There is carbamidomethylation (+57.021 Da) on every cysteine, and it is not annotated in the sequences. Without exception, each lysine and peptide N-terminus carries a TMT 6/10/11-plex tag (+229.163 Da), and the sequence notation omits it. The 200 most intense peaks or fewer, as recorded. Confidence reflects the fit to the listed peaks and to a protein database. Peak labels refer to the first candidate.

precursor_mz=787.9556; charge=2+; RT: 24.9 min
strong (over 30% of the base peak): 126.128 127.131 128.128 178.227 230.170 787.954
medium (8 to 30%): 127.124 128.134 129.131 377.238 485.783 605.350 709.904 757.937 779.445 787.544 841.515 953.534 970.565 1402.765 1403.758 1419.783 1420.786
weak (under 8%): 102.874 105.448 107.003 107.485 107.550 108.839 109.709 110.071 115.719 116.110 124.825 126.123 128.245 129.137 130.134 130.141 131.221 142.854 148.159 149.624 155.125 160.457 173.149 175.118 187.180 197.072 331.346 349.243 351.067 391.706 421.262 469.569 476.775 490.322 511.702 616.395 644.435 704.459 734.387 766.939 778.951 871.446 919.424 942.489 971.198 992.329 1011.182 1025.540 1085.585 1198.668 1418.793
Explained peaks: 110.07 H immonium, 126.12 reporter ion, 126.13 reporter ion, 127.12 reporter ion, 127.13 reporter ion, 128.13 reporter ion, 128.13 reporter ion, 129.13 reporter ion, 129.14 reporter ion, 130.13 reporter ion, 130.14 reporter ion, 175.12 y1, 230.17 intact tag, 349.24 a1, 377.24 b1, 421.26 y5++, 476.78 y6-H2O++, 485.78 y6++, 490.32 b2, 605.35 b3, 616.40 y3-NH3, 704.46 y4, 734.39 b4, 778.95 precursor-H2O++, 779.45 precursor-NH3++, 787.95 precursor++, 841.52 y5, 871.45 b5, 942.49 b6, 953.53 y6-NH3, 970.57 y6, 1085.59 y7, 1198.67 y8
Best match: FIDEHATKR
Match confidence: 99%
Modified residues: only the fixed ones
Monoisotopic mass: 1573.8982 Da
Mass error: -1.0 ppm
Bonds covered: 7 of 8
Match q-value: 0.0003
Protein: Protein disulfide-isomerase A4 (Pdia4, P38659)
Protein positions: 628-636
Stretches of unproven order: T7-K8

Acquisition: Taxon: Rattus norvegicus. The proteins underwent trypsin digestion. Data were collected with HCD fragmentation on Q Exactive.